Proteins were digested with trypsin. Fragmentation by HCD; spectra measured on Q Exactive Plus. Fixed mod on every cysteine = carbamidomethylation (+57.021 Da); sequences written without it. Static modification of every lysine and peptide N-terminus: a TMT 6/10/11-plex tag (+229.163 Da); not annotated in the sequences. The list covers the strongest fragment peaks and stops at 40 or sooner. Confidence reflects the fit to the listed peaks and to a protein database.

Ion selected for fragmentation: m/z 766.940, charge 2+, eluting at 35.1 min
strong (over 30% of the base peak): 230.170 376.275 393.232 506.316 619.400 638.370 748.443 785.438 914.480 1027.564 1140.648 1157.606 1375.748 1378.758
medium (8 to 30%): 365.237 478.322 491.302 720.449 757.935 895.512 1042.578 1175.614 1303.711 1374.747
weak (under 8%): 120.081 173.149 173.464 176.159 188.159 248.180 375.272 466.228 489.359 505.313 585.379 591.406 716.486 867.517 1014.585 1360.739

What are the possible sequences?
YLLEFFDK (firm, 99%)

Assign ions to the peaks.
120.081 -> imm(F); 230.170 -> tag ion; 365.237 -> a(1); 376.275 -> y(1); 393.232 -> b(1); 478.322 -> a(2); 491.302 -> y(2); 506.316 -> b(2); 591.406 -> a(3); 619.400 -> b(3); 638.370 -> y(3); 720.449 -> a(4); 748.443 -> b(4); 757.935 -> p-H2O^2; 785.438 -> y(4); 867.517 -> a(5); 895.512 -> b(5); 914.480 -> y(5); 1014.585 -> a(6); 1027.564 -> y(6); 1042.578 -> b(6); 1140.648 -> y(7); 1157.606 -> b(7)